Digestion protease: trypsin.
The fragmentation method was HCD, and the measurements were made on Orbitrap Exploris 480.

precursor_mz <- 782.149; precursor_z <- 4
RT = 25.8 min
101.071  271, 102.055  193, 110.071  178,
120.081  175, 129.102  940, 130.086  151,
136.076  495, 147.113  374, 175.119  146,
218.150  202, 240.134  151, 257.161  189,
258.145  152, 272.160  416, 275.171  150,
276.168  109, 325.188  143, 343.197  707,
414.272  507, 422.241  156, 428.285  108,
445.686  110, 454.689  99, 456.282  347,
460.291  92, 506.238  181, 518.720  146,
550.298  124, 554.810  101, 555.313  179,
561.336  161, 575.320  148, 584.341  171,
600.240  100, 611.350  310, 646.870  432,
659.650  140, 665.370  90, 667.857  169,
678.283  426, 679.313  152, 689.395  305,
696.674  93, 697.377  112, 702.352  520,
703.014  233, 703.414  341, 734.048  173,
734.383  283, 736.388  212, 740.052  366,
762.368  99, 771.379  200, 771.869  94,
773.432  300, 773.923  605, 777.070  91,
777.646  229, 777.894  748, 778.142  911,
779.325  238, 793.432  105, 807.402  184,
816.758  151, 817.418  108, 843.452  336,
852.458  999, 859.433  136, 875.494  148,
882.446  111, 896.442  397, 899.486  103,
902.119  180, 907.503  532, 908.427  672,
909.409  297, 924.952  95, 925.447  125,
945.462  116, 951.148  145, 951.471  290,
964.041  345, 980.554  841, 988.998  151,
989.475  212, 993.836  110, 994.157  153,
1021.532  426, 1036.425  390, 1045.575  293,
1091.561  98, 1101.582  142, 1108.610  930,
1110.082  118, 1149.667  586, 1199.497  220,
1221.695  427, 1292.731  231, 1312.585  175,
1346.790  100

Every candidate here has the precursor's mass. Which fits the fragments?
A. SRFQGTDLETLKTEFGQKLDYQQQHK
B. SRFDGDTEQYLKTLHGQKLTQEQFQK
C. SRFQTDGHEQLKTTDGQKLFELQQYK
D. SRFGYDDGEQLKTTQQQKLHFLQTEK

Best fit: B
Ion types: b and y; matched: 2 for A, 33 for B, 2 for C and 2 for D.

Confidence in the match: 0.99
Interpreted peaks: 101.071 is immonium Q, 102.055 is immonium E, 110.071 is immonium H, 120.081 is immonium F, 129.102 is y(1)-H2O, 130.086 is y(1)-NH3, 136.076 is immonium Y, 147.113 is y(1), 257.161 is y(2)-H2O, 258.145 is y(2)-NH3, 275.171 is y(2), 422.241 is y(3), 445.686 is b(8)-H2O++, 454.689 is b(8)++, 506.238 is b(4), 518.720 is b(9)++, 550.298 is y(4), 575.320 is y(9)++, 659.650 is b(17)+++, 667.857 is y(11)++, 678.283 is b(6), 697.377 is y(17)+++, 702.352 is b(18)+++, 736.388 is y(12)++, 740.052 is b(19)+++, 762.368 is b(13)-H2O++, 771.379 is b(13)++, 777.646 is p-H2O++++, 777.894 is p-NH3++++, 778.142 is p-NH3++++ isotope, 779.325 is b(7), 807.402 is y(6), 816.758 is y(20)+++, 843.452 is y(14)++, 859.433 is b(22)+++, 896.442 is b(15)++, 902.119 is b(23)+++, 907.503 is y(15)++, 924.952 is b(16)++, 925.447 is b(16)++ isotope, 951.148 is b(24)+++, 964.041 is y(16)++, 993.836 is b(25)+++, 1021.532 is y(8), 1036.425 is b(9), 1045.575 is y(17)++, 1199.497 is b(10), 1312.585 is b(11)
Likely interfering peptide: SALALQKYQTALTR, charge 2, m/z 782.45; its peaks: 175.119 is y(1), 272.160 is b(3), 276.168 is y(2), 343.197 is b(4), 456.282 is b(5), 460.291 is y(4), 561.336 is y(5), 584.341 is b(6), 689.395 is y(6), 852.458 is y(7), 875.494 is b(8), 980.554 is y(8), 1108.610 is y(9), 1221.695 is y(10), 1292.731 is y(11)